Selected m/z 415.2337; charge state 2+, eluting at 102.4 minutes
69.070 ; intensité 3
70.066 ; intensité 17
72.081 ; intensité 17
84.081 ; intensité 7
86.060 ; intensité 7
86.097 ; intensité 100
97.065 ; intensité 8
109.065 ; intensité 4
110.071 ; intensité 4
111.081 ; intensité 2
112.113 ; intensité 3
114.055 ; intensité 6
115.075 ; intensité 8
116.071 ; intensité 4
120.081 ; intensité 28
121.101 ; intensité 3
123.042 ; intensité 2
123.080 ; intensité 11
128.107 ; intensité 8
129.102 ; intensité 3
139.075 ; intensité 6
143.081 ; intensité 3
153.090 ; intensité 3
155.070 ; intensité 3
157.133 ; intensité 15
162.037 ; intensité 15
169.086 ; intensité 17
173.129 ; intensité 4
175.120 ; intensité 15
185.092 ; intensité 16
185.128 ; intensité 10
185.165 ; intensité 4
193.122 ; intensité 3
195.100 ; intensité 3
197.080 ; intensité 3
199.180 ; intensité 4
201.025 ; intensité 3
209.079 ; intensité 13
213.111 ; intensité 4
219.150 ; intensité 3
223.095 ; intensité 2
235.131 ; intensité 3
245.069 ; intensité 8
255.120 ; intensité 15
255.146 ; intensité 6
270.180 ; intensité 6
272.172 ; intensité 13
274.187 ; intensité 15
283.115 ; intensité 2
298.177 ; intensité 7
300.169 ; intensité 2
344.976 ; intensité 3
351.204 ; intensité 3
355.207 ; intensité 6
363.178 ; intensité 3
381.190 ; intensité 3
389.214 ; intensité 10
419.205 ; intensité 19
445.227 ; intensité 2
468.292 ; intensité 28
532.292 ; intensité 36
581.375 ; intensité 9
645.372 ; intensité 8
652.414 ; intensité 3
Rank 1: (ac)-AALLM(ox)PR
Conf.: 99%
Alternatives: none found
Monoisotopic mass: 828.4528 Da
Mass error: +0.1 ppm
Backbone bonds with an ion: 6 of 6
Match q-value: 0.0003
Protein match: Regulator of G-protein signaling 8 (Rgs8, Q8BXT1)
Taxon: Mus musculus
Observed mass: 828.453 Da
Residues the ladder does not order: none
Explained peaks: 86.097 -> immonium L/I, 532.292 -> y4, 468.292 -> y4-CH4SO, 419.205 -> y3, 70.066 -> immonium P, 185.092 -> b2, 157.133 -> int AL-CO, 175.120 -> y1, 272.172 -> y2, 185.128 -> int AL, 581.375 -> y5-CH4SO, 645.372 -> y5, 298.177 -> b3, 86.060 -> a1, 114.055 -> b1, 355.207 -> y3-CH4SO, 270.180 -> a3, 255.146 -> y2-NH3, 652.414 -> y6-CH4SO

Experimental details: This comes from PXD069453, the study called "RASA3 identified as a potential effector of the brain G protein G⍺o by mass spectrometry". Source species: Mus musculus. Sample conditions: material: whole brain lysate immunoprecipitate; treatment: anti-Gαo IP, GDP; dose: 100 µM nucleotide; extract: gel plug in-gel tryptic digest. Enzyme: trypsin. Instrument | Q Exactive Plus.